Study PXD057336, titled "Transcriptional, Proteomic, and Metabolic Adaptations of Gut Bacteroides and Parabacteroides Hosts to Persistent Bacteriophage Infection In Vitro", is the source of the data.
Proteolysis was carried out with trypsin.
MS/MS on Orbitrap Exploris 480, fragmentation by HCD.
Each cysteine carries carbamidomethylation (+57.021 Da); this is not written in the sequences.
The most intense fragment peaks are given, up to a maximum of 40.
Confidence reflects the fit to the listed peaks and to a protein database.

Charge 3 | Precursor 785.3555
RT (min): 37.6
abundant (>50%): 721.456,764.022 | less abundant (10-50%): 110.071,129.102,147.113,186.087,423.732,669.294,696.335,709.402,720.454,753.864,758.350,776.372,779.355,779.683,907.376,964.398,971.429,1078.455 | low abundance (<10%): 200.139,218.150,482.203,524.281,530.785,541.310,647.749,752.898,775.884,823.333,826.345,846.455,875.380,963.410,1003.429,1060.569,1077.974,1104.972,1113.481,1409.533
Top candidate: KANINPAHVDSEDHM(ox)ESNMAK, probability 75%; else KANINPAHVDSEDHMESNM(ox)AK, probability 25%
Too few site-determining ions to place the modification firmly.
Source protein: Elongation factor Ts (tsf, A0A415MTS2); Protein positions: 225-245; Neutral mass: 2353.045 Da
Peak identities under the best match: 110.071 is imm. H, 129.102 is y1-H2O, 147.113 is y1, 186.087 is int AN, 200.139 is b2, 218.150 is y2, 423.732 is b8²⁺, 482.203 is y8²⁺, 524.281 is b5-NH3, 530.785 is b10²⁺, 541.310 is b5, 647.749 is y11²⁺, 696.335 is b13²⁺, 709.402 is b7, 764.022 is precursor-CH4SO³⁺, 779.355 is precursor-H2O³⁺, 779.683 is precursor-NH3³⁺, 823.333 is y14²⁺, 826.345 is y7, 846.455 is b8, 875.380 is y16-CH4SO²⁺, 907.376 is y16²⁺, 963.410 is y8, 964.398 is y17²⁺, 1003.429 is b18²⁺, 1060.569 is b10, 1077.974 is y19²⁺, 1104.972 is y20-NH3²⁺, 1113.481 is y20²⁺, 1409.533 is y12